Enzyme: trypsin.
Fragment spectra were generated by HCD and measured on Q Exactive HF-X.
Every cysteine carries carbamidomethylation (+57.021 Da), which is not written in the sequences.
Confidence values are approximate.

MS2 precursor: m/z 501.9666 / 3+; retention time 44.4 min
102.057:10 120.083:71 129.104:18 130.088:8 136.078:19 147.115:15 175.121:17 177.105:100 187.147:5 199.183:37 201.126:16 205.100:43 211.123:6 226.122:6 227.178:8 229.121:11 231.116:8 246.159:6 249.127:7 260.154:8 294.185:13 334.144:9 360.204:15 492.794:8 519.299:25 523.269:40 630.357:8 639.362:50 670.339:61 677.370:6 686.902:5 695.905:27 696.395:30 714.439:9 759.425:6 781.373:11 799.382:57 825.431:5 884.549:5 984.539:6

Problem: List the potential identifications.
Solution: IIARPYLGTPGAFK, 99%

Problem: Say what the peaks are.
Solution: y1 at 147.115; y2 at 294.185; y5 at 519.299; y5²⁺ at 260.154; y7 at 677.370; y12²⁺ at 639.362; y13²⁺ at 695.905; b2 at 227.178; b6 at 714.439; b8 at 884.549; y1-H2O at 129.104; y1-NH3 at 130.088; y12-H2O²⁺ at 630.357; y13-H2O²⁺ at 686.902; a2 at 199.183; int(PGA) at 226.122; imm F at 120.083; imm Y at 136.078
Probably mixed in: GFEFYNAR (2+, m/z 502.24): y1 at 175.121; b2 at 205.100; y2 at 246.159; b3 at 334.144; y3 at 360.204; y4 at 523.269; y5 at 670.339; y6 at 799.382